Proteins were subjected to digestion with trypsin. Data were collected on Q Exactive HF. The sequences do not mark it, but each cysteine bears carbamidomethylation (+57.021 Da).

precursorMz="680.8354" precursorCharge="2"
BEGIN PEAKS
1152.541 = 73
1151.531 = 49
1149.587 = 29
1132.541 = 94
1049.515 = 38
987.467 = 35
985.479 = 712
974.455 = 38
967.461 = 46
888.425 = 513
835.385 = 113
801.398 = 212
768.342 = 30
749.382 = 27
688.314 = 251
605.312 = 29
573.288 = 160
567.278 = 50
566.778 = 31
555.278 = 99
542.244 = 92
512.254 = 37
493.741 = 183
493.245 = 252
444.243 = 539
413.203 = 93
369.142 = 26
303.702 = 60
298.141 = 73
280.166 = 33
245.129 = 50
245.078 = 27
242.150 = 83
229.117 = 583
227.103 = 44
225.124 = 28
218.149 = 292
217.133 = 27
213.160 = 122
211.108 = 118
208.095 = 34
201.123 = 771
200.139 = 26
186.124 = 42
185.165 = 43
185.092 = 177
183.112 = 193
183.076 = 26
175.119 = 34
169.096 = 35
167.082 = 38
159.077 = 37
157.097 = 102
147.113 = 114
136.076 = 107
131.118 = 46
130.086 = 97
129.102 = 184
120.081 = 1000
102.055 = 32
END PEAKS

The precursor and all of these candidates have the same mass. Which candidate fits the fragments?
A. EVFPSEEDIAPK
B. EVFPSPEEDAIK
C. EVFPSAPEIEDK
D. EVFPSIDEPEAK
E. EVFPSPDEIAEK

(D)
Ion matches (b and y): 8 for A, 8 for B, 8 for C, 12 for D and 8 for E.

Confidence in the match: 99%
Peak assignments:
147.113,y(1)
218.149,y(2)
444.243,y(4)
573.288,y(5)
688.314,y(6)
801.398,y(7)
888.425,y(8)
985.479,y(9)
493.245,y(9)++
1132.541,y(10)
566.778,y(10)++
229.117,b(2)
129.102,y(1)-H2O
130.086,y(1)-NH3
200.139,y(2)-H2O
555.278,y(5)-H2O
967.461,y(9)-H2O
211.108,b(2)-H2O
102.055,a(1)
201.123,a(2)
157.097,internal-PS-CO
167.082,internal-PS-H2O
185.092,internal-PS
217.133,internal-FP-CO
227.103,internal-EP
245.078,internal-DE
245.129,internal-FP
298.141,internal-PEA
413.203,internal-PSID
542.244,internal-PSIDE
120.081,F immonium